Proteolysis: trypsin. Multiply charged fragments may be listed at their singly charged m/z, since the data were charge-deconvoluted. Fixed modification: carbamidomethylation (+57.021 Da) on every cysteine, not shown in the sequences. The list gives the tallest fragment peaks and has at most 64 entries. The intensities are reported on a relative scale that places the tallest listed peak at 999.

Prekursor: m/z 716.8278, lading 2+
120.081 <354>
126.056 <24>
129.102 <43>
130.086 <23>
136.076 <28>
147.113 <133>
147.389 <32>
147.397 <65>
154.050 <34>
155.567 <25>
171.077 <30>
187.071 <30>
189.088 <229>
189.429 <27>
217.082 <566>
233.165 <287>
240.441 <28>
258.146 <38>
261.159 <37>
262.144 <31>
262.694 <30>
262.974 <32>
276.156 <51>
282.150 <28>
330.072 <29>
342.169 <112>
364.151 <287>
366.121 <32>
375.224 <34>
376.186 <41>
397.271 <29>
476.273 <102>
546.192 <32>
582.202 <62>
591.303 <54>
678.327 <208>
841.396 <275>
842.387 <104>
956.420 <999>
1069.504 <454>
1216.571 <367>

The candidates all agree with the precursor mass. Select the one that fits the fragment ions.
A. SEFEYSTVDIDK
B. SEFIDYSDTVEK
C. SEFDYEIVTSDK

Answer: B (SEFIDYSDTVEK).

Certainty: confident, 99%
Ions assigned: 956.420 is y8; 217.082 is b2; 1069.504 is y9; 1216.571 is y10; 120.081 is imm F; 233.165 is FI-CO internal; 364.151 is b3; 841.396 is y7; 189.088 is a2; 678.327 is y6; 147.113 is y1; 476.273 is y4; 591.303 is y5; 276.156 is y2; 129.102 is y1-H2O; 376.186 is FID internal; 258.146 is y2-H2O; 261.159 is FI internal; 375.224 is y3; 136.076 is imm Y; 130.086 is y1-NH3